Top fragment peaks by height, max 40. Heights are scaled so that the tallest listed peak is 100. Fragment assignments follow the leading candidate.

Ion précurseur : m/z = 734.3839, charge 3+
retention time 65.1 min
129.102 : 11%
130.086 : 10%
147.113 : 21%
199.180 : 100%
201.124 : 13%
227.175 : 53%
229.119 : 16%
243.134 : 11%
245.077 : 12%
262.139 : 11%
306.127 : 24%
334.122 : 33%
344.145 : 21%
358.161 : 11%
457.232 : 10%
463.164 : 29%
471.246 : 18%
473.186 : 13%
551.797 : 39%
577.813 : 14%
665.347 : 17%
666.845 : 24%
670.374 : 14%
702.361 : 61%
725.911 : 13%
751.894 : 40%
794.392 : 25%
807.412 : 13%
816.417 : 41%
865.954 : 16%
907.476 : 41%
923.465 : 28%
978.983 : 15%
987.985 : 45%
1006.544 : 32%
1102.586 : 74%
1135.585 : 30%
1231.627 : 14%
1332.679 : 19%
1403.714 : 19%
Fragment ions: {"y1-18": 129.102, "y1-17": 130.086, "y1": 147.113, "a2": 199.180, "internal-VE-28": 201.124, "b2": 227.175, "internal-VE": 229.119, "internal-LE": 243.134, "internal-ED": 245.077, "y2": 262.139, "internal-EDV": 344.145, "internal-LED": 358.161, "internal-LEDV": 457.232, "b4": 471.246, "internal-EDVE": 473.186, "y10^2+": 551.797, "y12^2+": 666.845, "y13^2+": 702.361, "y14^2+": 751.894, "y15-18^2+": 807.412, "y15^2+": 816.417, "y16^2+": 865.954, "y17^2+": 923.465, "y18-18^2+": 978.983, "y18^2+": 987.985, "y10": 1102.586, "y11": 1231.627, "y12": 1332.679, "y13": 1403.714}
Match: LLEDVEVATEPTGSRTIQDK
Est. probability: 99%
Modified residues: none; Chemical formula: C93H157N25O36; Calculated mass: 2200.1223 Da; Precursor mass error: +3.4 ppm; Backbone bonds with an ion: 11 of 19; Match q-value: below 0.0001; Protein match: Immunoglobulin-binding protein 1 (Igbp1, Q61249); Location: 23-42; Measured neutral mass: 2200.130 Da
Probable second peptide in the scan: M(ox)WEVLESTTQTK, charge 2, m/z 734.85; its peaks: b2 334.122, b3 463.164, y6 665.347, y7 794.392, y8 907.476, y9 1006.544, y10 1135.585

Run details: Species sampled: Mus musculus. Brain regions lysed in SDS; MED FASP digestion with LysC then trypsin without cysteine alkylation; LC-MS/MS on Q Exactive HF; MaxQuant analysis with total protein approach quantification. Recorded for this sample: strain: C57BL/10J; extract: SDS lysate, MED FASP LysC and trypsin digest. The proteins had been digested by trypsin. The peptide ions were fragmented by HCD; the mass spectrometer was Q Exactive HF.